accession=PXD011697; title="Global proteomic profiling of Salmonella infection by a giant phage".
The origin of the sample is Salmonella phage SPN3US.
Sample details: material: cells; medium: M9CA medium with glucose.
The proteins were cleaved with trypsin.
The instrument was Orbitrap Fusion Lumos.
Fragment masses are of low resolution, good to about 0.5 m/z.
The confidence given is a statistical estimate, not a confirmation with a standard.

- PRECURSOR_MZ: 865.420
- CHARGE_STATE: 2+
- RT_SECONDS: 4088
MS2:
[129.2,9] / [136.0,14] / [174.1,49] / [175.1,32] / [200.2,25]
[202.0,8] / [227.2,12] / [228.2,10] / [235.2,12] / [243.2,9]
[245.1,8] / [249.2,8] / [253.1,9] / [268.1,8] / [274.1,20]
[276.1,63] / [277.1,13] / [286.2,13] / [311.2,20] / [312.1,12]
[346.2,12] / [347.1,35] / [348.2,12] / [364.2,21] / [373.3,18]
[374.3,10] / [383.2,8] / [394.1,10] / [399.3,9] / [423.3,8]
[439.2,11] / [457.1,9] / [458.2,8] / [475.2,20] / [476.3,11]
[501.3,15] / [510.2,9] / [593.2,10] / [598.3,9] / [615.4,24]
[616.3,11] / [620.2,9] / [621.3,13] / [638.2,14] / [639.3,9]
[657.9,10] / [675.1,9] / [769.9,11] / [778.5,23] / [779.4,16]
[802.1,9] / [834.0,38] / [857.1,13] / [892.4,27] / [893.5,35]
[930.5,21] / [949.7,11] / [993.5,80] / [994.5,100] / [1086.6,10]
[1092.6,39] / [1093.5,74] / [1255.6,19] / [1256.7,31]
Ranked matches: {"GW[Dioxidation]AQYVTNYNQVVR": "90%"}
Modified residues: dioxidation on W2 | Formula: C77H112N22O24 | Theoretical neutral mass: 1728.8220 Da | Share of listed intensity explained: 39% | Cleavages seen: 12 of 13 | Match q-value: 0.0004 | Measured neutral mass: 1728.825 Da | Residues whose order the peaks leave open: G1-W2
Peaks accounted for: 993.5 [y8], 276.1 [b2], 1092.6 [y9], 347.1 [b3], 175.1 [y1], 892.4 [y7], 615.4 [y5], 778.5 [y6], 274.1 [y2], 475.2 [b4], 1255.6 [y10], 373.3 [y3], 501.3 [y4], 136.0 [immonium Y], 638.2 [b5], 621.3 [b5-NH3], 616.3 [y5 isotope], 620.2 [b5-H2O], 598.3 [y5-NH3], 457.1 [b4-H2O]